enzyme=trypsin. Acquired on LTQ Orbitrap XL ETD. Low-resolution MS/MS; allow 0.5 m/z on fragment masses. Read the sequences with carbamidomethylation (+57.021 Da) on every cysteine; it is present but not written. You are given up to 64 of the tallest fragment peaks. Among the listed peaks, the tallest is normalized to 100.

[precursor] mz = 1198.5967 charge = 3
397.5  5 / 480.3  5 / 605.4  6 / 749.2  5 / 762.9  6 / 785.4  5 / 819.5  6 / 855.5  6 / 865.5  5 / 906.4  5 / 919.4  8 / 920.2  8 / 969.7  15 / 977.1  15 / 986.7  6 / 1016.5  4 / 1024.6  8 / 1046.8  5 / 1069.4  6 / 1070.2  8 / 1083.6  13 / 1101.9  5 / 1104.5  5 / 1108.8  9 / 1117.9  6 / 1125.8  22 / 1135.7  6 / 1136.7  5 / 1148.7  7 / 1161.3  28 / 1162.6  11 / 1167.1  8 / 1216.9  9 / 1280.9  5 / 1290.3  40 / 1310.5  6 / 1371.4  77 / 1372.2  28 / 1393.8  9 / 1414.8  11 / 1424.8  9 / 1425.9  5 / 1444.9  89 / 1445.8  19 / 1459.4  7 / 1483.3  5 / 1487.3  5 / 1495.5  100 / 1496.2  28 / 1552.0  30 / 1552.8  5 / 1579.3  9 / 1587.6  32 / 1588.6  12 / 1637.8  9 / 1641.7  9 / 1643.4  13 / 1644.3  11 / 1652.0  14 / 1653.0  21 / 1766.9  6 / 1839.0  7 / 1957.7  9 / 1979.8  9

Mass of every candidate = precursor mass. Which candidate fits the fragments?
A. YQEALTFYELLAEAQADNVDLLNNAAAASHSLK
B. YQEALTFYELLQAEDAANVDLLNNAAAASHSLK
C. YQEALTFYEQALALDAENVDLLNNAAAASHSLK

Option C, YQEALTFYEQALALDAENVDLLNNAAAASHSLK.

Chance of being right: 0.99
Fragment annotation: 855.5 y9; 969.7 y10 +N; 1083.6 y11 +N; 1424.8 y14 +DLL; 1637.8 y16 +NV; 819.5 y16(2+); 1766.9 y17 +E; 919.4 y18(2+) +A; 977.1 y19(2+) +D; 1069.4 y21(2+) +AL; 1125.8 y22(2+) +L; 1161.3 y23(2+) +A; 1371.4 y26(2+) +YEQ; 1444.9 y27(2+) +F; 1495.5 y28(2+) +T; 1552.0 y29(2+) +L; 1587.6 y30(2+) +A; 1652.0 y31(2+) +E; 1101.9 y31(3+); 605.4 b5; 1016.5 b8 +TFY; 1641.7 b14; 1024.6 y20-H2O(2+); 1280.9 y25-H2O(2+); 1425.9 y14 13C